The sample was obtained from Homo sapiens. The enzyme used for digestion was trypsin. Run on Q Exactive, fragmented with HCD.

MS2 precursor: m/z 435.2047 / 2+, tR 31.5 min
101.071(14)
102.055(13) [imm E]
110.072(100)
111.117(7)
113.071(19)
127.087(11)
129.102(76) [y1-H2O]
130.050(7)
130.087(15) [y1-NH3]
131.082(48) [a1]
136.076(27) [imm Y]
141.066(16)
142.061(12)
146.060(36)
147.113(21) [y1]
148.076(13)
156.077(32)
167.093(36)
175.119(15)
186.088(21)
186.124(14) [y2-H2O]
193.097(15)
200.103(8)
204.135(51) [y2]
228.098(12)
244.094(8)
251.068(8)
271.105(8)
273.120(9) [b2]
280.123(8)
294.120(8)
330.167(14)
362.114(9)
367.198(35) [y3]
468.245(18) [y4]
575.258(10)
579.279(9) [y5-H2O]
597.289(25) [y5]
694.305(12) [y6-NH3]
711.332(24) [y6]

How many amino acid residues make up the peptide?
A total of 7 residues.

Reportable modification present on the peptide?
Yep: carbamidomethylation on the N-terminus.

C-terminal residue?
That is lysine (K).

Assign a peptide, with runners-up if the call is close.
* [Carbamidomethyl]-TNETYGK (90%)

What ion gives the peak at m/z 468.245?
The peak at m/z 468.245 comes from y4, that is, the last 4 residues (TYGK), charge 1+.